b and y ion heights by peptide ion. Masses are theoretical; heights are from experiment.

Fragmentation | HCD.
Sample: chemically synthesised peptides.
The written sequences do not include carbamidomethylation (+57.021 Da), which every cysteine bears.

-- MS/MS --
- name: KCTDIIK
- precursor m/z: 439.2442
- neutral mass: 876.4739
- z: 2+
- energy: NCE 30
pico 147.113 intens. 999 <y1>
pico 260.197 intens. 238 <y2>
pico 289.133 intens. 71 <b2>
pico 373.281 intens. 143 <y3>
pico 505.208 intens. 345 <b4>
pico 589.356 intens. 262 <y5>
pico 618.292 intens. 571 <b5>
pico 731.376 intens. 226 <b6>
pico 749.386 intens. 630 <y6>

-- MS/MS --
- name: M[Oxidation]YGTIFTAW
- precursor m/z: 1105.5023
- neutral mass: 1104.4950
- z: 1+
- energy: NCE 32
pico 205.097 intens. 200 <y1>
pico 276.134 intens. 275 <y2>
pico 311.106 intens. 999 <b2>
pico 368.127 intens. 450 <b3>
pico 377.182 intens. 100 <y3>
pico 469.175 intens. 999 <b4>
pico 524.250 intens. 125 <y4>
pico 582.259 intens. 275 <b5>
pico 729.328 intens. 75 <b6>
pico 830.375 intens. 75 <b7>

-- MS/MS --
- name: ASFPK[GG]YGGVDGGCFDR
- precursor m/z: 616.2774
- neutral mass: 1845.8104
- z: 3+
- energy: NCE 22
pico 159.076 intens. 30 <b2>
pico 175.119 intens. 20 <y1>
pico 306.145 intens. 20 <b3>
pico 356.148 intens. 20 <y6(2+)>
pico 413.661 intens. 70 <y7(2+)>
pico 437.214 intens. 30 <y3>
pico 463.195 intens. 10 <y8(2+)>
pico 520.217 intens. 10 <y10(2+)>
pico 568.772 intens. 10 <b10(2+)>
pico 597.245 intens. 30 <y4>
pico 601.748 intens. 20 <y11(2+)>
pico 645.336 intens. 10 <b5>
pico 654.266 intens. 50 <y5>
pico 711.288 intens. 100 <y6>
pico 722.817 intens. 30 <y12(2+)>
pico 771.344 intens. 999 <y13(2+)>
pico 808.399 intens. 10 <b6>
pico 826.315 intens. 170 <y7>
pico 844.878 intens. 140 <y14(2+)>
pico 888.394 intens. 20 <y15(2+)>
pico 922.442 intens. 30 <b8>
pico 1021.510 intens. 20 <b9>
pico 1039.426 intens. 10 <y10>
pico 1202.490 intens. 10 <y11>

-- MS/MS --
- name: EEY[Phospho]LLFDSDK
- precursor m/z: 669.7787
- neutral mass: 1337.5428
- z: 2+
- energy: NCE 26
pico 147.113 intens. 120 <y1>
pico 259.092 intens. 30 <b2>
pico 262.140 intens. 40 <y2>
pico 349.172 intens. 200 <y3>
pico 464.199 intens. 549 <y4>
pico 502.122 intens. 50 <b3>
pico 611.267 intens. 999 <y5>
pico 615.206 intens. 50 <b4>
pico 724.351 intens. 579 <y6>
pico 837.435 intens. 190 <y7>
pico 1080.465 intens. 190 <y8>

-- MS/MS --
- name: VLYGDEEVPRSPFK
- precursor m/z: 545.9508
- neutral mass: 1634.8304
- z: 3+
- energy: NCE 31
pico 147.113 intens. 80 <y1>
pico 213.160 intens. 260 <b2>
pico 366.214 intens. 10 <y6(2+)>
pico 391.234 intens. 30 <y3>
pico 415.748 intens. 20 <y7(2+)>
pico 478.266 intens. 10 <y4>
pico 480.269 intens. 20 <y8(2+)>
pico 544.790 intens. 110 <y9(2+)>
pico 602.304 intens. 80 <y10(2+)>
pico 630.815 intens. 370 <y11(2+)>
pico 634.367 intens. 20 <y5>
pico 712.346 intens. 999 <y12(2+)>
pico 731.420 intens. 370 <y6>
pico 768.888 intens. 140 <y13(2+)>
pico 830.488 intens. 60 <y7>
pico 959.531 intens. 40 <y8>
pico 1088.573 intens. 20 <y9>
pico 1203.600 intens. 20 <y10>
pico 1260.622 intens. 30 <y11>

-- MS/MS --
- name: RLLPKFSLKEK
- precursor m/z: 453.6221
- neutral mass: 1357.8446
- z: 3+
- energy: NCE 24
pico 147.113 intens. 190 <y1>
pico 240.668 intens. 20 <b4(2+)>
pico 270.192 intens. 60 <b2>
pico 276.155 intens. 70 <y2>
pico 302.687 intens. 30 <y5(2+)>
pico 304.716 intens. 140 <b5(2+)>
pico 376.221 intens. 579 <y6(2+)>
pico 378.250 intens. 350 <b6(2+)>
pico 383.277 intens. 999 <b3>
pico 404.250 intens. 90 <y3>
pico 421.766 intens. 80 <b7(2+)>
pico 478.308 intens. 20 <b8(2+)>
pico 480.329 intens. 60 <b4>
pico 488.795 intens. 80 <y8(2+)>
pico 517.334 intens. 150 <y4>
pico 542.355 intens. 190 <b9(2+)>
pico 604.366 intens. 549 <y5>
pico 606.877 intens. 270 <b10(2+)>
pico 608.424 intens. 519 <b5>
pico 751.435 intens. 500 <y6>
pico 755.493 intens. 20 <b6>
pico 879.530 intens. 30 <y7>
pico 955.609 intens. 20 <b8>
pico 976.583 intens. 10 <y8>

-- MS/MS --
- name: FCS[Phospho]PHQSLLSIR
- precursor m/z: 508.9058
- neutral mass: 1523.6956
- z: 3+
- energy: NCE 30
pico 175.119 intens. 260 <y1>
pico 288.203 intens. 130 <y2>
pico 308.106 intens. 330 <b2>
pico 355.112 intens. 90 <b5(2+)>
pico 375.235 intens. 529 <y3>
pico 419.141 intens. 170 <b6(2+)>
pico 462.657 intens. 90 <b7(2+)>
pico 475.105 intens. 140 <b3>
pico 477.280 intens. 460 <y8(2+)>
pico 488.319 intens. 789 <y4>
pico 525.806 intens. 859 <y9(2+)>
pico 601.403 intens. 320 <y5>
pico 609.306 intens. 290 <y10(2+)>
pico 688.435 intens. 829 <y6>
pico 689.321 intens. 360 <y11(2+)>
pico 709.216 intens. 90 <b5>
pico 816.494 intens. 999 <y7>
pico 953.553 intens. 220 <y8>

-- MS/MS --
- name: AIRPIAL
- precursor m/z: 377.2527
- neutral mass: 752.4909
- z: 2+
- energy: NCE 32
pico 132.102 intens. 769 <y1>
pico 185.128 intens. 120 <b2>
pico 203.139 intens. 250 <y2>
pico 341.230 intens. 500 <b3>
pico 438.282 intens. 170 <b4>
pico 551.366 intens. 999 <b5>
pico 569.377 intens. 410 <y5>
pico 622.404 intens. 889 <b6>
pico 682.461 intens. 80 <y6>

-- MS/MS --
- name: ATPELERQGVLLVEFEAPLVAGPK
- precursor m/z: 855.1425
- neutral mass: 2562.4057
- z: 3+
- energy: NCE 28
pico 147.113 intens. 20 <y1>
pico 173.092 intens. 90 <b2>
pico 244.166 intens. 40 <y2>
pico 301.187 intens. 180 <y3>
pico 341.218 intens. 50 <y7(2+)>
pico 372.224 intens. 230 <y4>
pico 399.187 intens. 20 <b4>
pico 471.293 intens. 90 <y5>
pico 491.751 intens. 50 <b9(2+)>
pico 514.792 intens. 20 <y10(2+)>
pico 541.285 intens. 300 <b10(2+)>
pico 597.828 intens. 519 <b11(2+)>
pico 641.314 intens. 20 <b6>
pico 654.370 intens. 340 <b12(2+)>
pico 681.429 intens. 999 <y7>
pico 703.904 intens. 130 <b13(2+)>
pico 741.932 intens. 10 <y14(2+)>
pico 752.466 intens. 759 <y8>
pico 768.425 intens. 100 <b14(2+)>
pico 797.415 intens. 40 <b7>
pico 841.959 intens. 30 <b15(2+)>
pico 881.509 intens. 669 <y9>
pico 906.481 intens. 30 <b16(2+)>
pico 925.474 intens. 50 <b8>
pico 962.057 intens. 10 <y18(2+)>
pico 982.495 intens. 70 <b9>
pico 1026.578 intens. 30 <y19(2+)>
pico 1028.578 intens. 689 <y10>
pico 1081.564 intens. 360 <b10>
pico 1083.120 intens. 20 <y20(2+)>
pico 1147.641 intens. 20 <y21(2+)>
pico 1157.620 intens. 649 <y11>
pico 1160.631 intens. 30 <b22(2+)>
pico 1194.648 intens. 370 <b11>
pico 1196.168 intens. 110 <y22(2+)>
pico 1256.688 intens. 270 <y12>
pico 1307.732 intens. 260 <b12>
pico 1369.773 intens. 70 <y13>
pico 1406.800 intens. 130 <b13>
pico 1482.857 intens. 20 <y14>
pico 1535.843 intens. 70 <b14>

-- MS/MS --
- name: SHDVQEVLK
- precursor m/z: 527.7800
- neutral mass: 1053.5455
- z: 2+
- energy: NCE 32
pico 147.113 intens. 320 <y1>
pico 225.098 intens. 999 <b2>
pico 260.197 intens. 270 <y2>
pico 284.130 intens. 20 <b5(2+)>
pico 340.125 intens. 280 <b3>
pico 348.651 intens. 50 <b6(2+)>
pico 359.265 intens. 100 <y3>
pico 398.185 intens. 20 <b7(2+)>
pico 439.194 intens. 130 <b4>
pico 484.264 intens. 559 <y8(2+)>
pico 488.308 intens. 60 <y4>
pico 567.252 intens. 110 <b5>
pico 616.366 intens. 100 <y5>
pico 696.295 intens. 380 <b6>
pico 715.435 intens. 220 <y6>
pico 795.363 intens. 300 <b7>
pico 830.462 intens. 919 <y7>
pico 908.447 intens. 90 <b8>

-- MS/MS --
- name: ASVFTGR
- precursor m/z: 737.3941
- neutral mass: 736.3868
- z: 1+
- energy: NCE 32
pico 159.076 intens. 139 <b2>
pico 175.119 intens. 999 <y1>
pico 232.140 intens. 208 <y2>
pico 258.145 intens. 458 <b3>
pico 333.188 intens. 236 <y3>
pico 405.213 intens. 291 <b4>
pico 480.257 intens. 166 <y4>
pico 506.261 intens. 208 <b5>
pico 579.325 intens. 208 <y5>

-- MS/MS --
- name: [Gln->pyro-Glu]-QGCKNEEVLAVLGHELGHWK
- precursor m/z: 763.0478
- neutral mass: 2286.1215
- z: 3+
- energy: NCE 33
pico 147.113 intens. 210 <y1>
pico 329.091 intens. 200 <b3>
pico 333.192 intens. 679 <y2>
pico 415.161 intens. 130 <b7(2+)>
pico 453.733 intens. 450 <y7(2+)>
pico 457.186 intens. 120 <b4>
pico 464.695 intens. 190 <b8(2+)>
pico 470.251 intens. 210 <y3>
pico 482.243 intens. 320 <y8(2+)>
pico 521.237 intens. 300 <b9(2+)>
pico 527.273 intens. 260 <y4>
pico 538.785 intens. 270 <y9(2+)>
pico 556.756 intens. 190 <b10(2+)>
pico 571.229 intens. 200 <b5>
pico 588.320 intens. 180 <y10(2+)>
pico 623.838 intens. 170 <y11(2+)>
pico 640.357 intens. 410 <y5>
pico 680.380 intens. 100 <y12(2+)>
pico 700.272 intens. 190 <b6>
pico 729.914 intens. 80 <y13(2+)>
pico 759.872 intens. 100 <b14(2+)>
pico 769.399 intens. 380 <y6>
pico 794.436 intens. 80 <y14(2+)>
pico 824.393 intens. 180 <b15(2+)>
pico 829.315 intens. 480 <b7>
pico 858.957 intens. 100 <y15(2+)>
pico 906.458 intens. 400 <y7>
pico 915.979 intens. 130 <y16(2+)>
pico 928.383 intens. 829 <b8>
pico 963.480 intens. 999 <y8>
pico 977.976 intens. 250 <b18(2+)>
pico 1041.467 intens. 270 <b9>
pico 1076.564 intens. 539 <y9>
pico 1112.504 intens. 390 <b10>
pico 1175.632 intens. 210 <y10>
pico 1211.573 intens. 180 <b11>
pico 1246.669 intens. 200 <y11>
pico 1359.753 intens. 60 <y12>
pico 1381.678 intens. 50 <b13>

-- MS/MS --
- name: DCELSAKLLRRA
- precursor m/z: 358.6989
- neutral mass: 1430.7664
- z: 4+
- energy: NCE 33
pico 246.156 intens. 20 <y2>
pico 258.174 intens. 20 <y4(2+)>
pico 276.065 intens. 40 <b2>
pico 276.524 intens. 20 <y7(3+)>
pico 305.535 intens. 210 <y8(3+)>
pico 314.716 intens. 150 <y5(2+)>
pico 343.229 intens. 90 <y9(3+)>
pico 378.764 intens. 280 <y6(2+)>
pico 405.107 intens. 20 <b3>
pico 414.282 intens. 330 <y7(2+)>
pico 457.798 intens. 999 <y8(2+)>
pico 514.340 intens. 230 <y9(2+)>
pico 515.341 intens. 40 <y4>
pico 578.862 intens. 40 <y10(2+)>